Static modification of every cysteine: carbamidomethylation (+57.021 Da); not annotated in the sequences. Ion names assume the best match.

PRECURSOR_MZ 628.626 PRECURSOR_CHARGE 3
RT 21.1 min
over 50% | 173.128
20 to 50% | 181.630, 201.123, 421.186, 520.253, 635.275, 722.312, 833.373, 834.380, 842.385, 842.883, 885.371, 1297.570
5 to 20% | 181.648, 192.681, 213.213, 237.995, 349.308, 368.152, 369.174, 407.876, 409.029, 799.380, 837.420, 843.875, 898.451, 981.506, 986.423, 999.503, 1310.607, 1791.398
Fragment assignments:
  421.186 y4
  520.253 y5 +V
  635.275 y6 +D
  722.312 y7 +S
  885.371 y8 +Y
  986.423 y9 +T
  1297.570 y12 +PDV
  842.385 y15++ +EEK
  201.123 b2 +TV
  799.380 b7
  898.451 b8 +V
  999.503 b9 +T
  833.373 y15-H2O++
  173.128 a2
  842.883 y15++ M+1
Candidate: TVEEKPDVTYSDVGGCK - 0.99
Molecular formula: C79H126N20O31S
Theoretical neutral mass: 1882.8619 Da
Backbone bonds with an ion: 9 of 16
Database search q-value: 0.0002
Source protein: 26S proteasome regulatory subunit 7 homolog (RPT1, P33299)
Protein positions: 199-215
Taxon: Saccharomyces cerevisiae
Observed mass: 1882.856 Da
Cleavage: one end was not made by the enzyme

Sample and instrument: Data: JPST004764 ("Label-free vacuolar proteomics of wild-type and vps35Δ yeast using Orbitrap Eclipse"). The biological source of the sample is Saccharomyces cerevisiae. The sample: strain: BY4741; material: isolated vacuoles; genotype: vps35 deletion; time: stationary phase. For digestion, trypsin was used. The measurements used Orbitrap Eclipse as the mass spectrometer and HCD for fragmentation.